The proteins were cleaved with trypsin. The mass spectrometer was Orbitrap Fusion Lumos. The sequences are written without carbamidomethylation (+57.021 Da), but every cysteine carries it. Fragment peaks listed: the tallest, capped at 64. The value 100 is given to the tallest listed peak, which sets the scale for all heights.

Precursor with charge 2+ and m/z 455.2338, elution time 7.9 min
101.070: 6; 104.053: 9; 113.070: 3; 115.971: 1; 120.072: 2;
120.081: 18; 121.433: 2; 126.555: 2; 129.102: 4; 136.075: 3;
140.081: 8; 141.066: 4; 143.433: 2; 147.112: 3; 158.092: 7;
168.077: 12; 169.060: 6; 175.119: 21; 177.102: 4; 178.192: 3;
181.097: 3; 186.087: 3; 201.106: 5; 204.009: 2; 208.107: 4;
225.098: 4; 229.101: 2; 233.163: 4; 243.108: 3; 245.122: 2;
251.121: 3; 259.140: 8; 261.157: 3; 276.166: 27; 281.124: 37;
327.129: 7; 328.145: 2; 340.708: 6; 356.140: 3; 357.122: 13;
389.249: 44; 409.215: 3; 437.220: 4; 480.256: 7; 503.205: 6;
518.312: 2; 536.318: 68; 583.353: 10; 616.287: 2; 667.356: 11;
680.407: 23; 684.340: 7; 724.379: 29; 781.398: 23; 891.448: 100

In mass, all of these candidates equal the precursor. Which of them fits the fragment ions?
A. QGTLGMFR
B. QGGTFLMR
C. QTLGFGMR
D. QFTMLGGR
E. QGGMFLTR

The answer is E. b and y ion matches: 4 for A, 6 for B, 2 for C, 2 for D and 9 for E.

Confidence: 99%
Peak identities: 536.318: y(4); 389.249: y(3); 724.379: y(6); 276.166: y(2); 781.398: y(7); 175.119: y(1); 120.081: imm(F); 357.122: b(4)-17; 168.077: b(2)-18; 667.356: y(5); 104.053: imm(M); 259.140: y(2)-17; 158.092: a(2); 101.070: a(1); 169.060: b(2)-17; 503.205: b(5)-18; 233.163: int FL-28; 225.098: b(3)-18; 356.140: b(4)-18; 186.087: b(2); 261.157: int FL; 243.108: b(3); 616.287: b(6)-18; 518.312: y(4)-18